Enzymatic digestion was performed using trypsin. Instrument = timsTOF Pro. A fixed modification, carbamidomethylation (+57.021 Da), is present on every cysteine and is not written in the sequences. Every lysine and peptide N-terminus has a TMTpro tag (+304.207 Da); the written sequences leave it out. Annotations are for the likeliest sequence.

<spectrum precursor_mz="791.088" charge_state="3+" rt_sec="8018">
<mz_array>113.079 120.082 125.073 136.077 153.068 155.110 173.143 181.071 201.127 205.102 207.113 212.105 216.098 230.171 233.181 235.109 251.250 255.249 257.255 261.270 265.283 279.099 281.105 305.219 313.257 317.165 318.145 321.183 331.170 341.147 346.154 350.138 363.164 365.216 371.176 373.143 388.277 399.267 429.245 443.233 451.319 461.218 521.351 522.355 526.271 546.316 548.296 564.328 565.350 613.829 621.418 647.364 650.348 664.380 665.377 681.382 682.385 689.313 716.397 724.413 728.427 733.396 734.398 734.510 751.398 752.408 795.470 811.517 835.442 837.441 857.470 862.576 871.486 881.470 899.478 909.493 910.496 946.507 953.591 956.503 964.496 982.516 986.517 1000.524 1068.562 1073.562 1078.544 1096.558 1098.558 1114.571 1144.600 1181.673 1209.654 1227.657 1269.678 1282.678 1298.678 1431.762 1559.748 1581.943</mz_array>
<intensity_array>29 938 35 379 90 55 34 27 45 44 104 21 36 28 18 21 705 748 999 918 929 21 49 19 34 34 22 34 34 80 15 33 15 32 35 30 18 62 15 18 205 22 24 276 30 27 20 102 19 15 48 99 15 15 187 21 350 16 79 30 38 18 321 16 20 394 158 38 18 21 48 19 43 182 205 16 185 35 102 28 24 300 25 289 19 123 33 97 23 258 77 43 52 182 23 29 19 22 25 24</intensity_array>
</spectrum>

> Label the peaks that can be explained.
451.319 is y1 +K; 522.355 is y2 +A; 682.385 is y3 +C; 795.470 is y4 +L; 910.496 is y5 +D; 1073.562 is y6 +Y; 1144.600 is y7 +A; 564.328 is b3 +TAS; 665.377 is b4 +T; 752.408 is b5 +S; 899.478 is b6 +F; 1000.524 is b7 +T; 1114.571 is b8 +N; 1227.657 is b9 +I; 1298.678 is b10 +A; 664.380 is y3-H2O; 546.316 is b3-H2O; 647.364 is b4-H2O; 734.398 is b5-H2O; 881.470 is b6-H2O; 982.516 is b7-H2O; 1096.558 is b8-H2O; 1559.748 is b12-NH3; 724.413 is a5; 871.486 is a6; 207.113 is SF-CO internal; 216.098 is TN internal; 235.109 is SF internal; 279.099 is YD internal; 363.164 is FTN internal; 120.082 is immonium F; 136.077 is immonium Y

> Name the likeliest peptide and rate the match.
TASTSFTNIAYDLCAK (confidence 99%)

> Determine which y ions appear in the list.
y1, y2, y3, y4, y5, y6 and y7.

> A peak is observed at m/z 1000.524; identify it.
The ion b7 accounts for m/z 1000.524: the first 7 residues (TASTSFT), charge 1+.